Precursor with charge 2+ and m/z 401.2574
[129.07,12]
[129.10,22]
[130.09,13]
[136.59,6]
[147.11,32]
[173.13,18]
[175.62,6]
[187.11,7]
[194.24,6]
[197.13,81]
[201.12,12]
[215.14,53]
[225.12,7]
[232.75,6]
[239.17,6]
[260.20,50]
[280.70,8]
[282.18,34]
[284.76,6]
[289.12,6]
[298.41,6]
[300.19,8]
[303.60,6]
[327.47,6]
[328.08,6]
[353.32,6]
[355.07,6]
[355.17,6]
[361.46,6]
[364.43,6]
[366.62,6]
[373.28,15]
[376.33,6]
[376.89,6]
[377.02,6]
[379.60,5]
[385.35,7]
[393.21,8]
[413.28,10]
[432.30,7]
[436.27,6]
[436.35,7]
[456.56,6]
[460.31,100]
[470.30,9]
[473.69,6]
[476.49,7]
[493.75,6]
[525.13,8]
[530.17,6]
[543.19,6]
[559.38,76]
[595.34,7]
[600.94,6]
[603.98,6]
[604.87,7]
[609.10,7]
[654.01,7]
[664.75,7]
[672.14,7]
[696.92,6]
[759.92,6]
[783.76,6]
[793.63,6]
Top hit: EIVSLLK (0.99)
PTMs: none | Chemical formula: C37H68N8O11 | Calculated mass: 800.5008 Da | Error: -0.6 ppm | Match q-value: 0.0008 | Neutral mass: 800.500 Da
Peaks accounted for: 129.10 is y1-H2O; 130.09 is y1-NH3; 147.11 is y1; 173.13 is internal SL-CO; 187.11 is internal VS; 201.12 is internal SL; 215.14 is a2; 225.12 is b2-H2O; 260.20 is y2; 282.18 is internal IVS-H2O; 300.19 is internal IVS; 373.28 is y3; 413.28 is internal IVSL; 460.31 is y4; 559.38 is y5

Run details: The material is from Chlamydomonas reinhardtii. Recorded for this sample: material: soluble secretome of mating gametes; extract: SDS-PAGE gel slice, tryptic digest. Protease for the digest: trypsin. The measurements were made on Orbitrap Fusion.